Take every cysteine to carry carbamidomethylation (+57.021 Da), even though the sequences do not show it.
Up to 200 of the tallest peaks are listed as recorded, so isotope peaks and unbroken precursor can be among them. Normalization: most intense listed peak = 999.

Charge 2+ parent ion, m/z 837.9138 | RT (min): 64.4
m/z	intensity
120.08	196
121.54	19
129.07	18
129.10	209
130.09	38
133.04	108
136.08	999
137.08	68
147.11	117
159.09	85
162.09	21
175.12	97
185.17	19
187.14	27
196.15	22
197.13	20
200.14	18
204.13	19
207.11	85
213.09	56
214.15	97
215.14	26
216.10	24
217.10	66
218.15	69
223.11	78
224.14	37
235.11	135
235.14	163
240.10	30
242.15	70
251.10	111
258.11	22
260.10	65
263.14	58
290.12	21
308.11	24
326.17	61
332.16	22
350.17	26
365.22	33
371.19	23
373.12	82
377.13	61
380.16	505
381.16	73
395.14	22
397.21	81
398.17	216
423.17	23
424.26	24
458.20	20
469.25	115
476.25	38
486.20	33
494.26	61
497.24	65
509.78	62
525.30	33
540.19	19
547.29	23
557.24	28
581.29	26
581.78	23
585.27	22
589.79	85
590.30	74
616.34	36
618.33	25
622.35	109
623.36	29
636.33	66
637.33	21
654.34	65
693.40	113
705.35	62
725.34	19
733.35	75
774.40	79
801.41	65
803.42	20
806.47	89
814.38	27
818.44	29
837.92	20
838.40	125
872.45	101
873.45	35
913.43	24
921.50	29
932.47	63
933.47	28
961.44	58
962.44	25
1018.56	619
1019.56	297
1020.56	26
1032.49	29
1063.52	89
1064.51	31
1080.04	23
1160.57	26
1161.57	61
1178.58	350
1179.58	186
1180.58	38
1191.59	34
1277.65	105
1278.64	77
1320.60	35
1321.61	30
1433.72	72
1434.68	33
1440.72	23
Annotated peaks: 147.11 [y1], 218.15 [y2], 365.22 [y3], 494.26 [y4], 622.35 [y5], 693.40 [y6], 806.47 [y7], 921.50 [y8], 1018.56 [y9], 509.78 [y9^2+], 1178.58 [y10], 589.79 [y10^2+], 1277.65 [y11], 1440.72 [y12], 235.11 [b2], 398.17 [b3], 497.24 [b4], 129.10 [y1-H2O], 130.09 [y1-NH3], 476.25 [y4-H2O], 1160.57 [y10-H2O], 1161.57 [y10-NH3], 581.29 [y10-NH3^2+], 217.10 [b2-H2O], 380.16 [b3-H2O], 207.11 [a2], 213.09 [int PD], 223.11 [int SY-CO], 235.14 [int YV-CO], 251.10 [int SY], 260.10 [int VC], 263.14 [int YV], 326.17 [int PDI], 332.16 [int SYV-H2O], 350.17 [int SYV], 373.12 [int CPD], 397.21 [int PDIA], 423.17 [int YVC], 486.20 [int CPDI], 525.30 [int PDIAK], 654.34 [int PDIAKE], 120.08 [imm F], 133.04 [imm C(cam)], 136.08 [imm Y], 137.08 [imm Y M+1], 381.16 [b3-H2O M+1], 581.78 [y10-NH3^2+ M+1], 590.30 [y10^2+ M+1], 1019.56 [y9 M+1], 1020.56 [y9 M+2], 1179.58 [y10 M+1], 1180.58 [y10 M+2]
Possible peptides:
  FSYVCPDIAKEFAK: 99%
PTMs: only the fixed ones
Elemental formula: C78H115N17O22S
Theoretical neutral mass: 1673.8123 Da
Mass error: +0.4 ppm
Cleavages seen: 12 of 13
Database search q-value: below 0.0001
Protein match: Actin-related protein 3 (DPMN_061012, A0A9D4C722)
Position in protein: 231-244
Observed mass: 1673.813 Da

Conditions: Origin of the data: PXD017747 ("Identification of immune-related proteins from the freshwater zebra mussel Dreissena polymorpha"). The sample was obtained from Dreissena polymorpha. enzyme=trypsin. MS used: Q Exactive HF.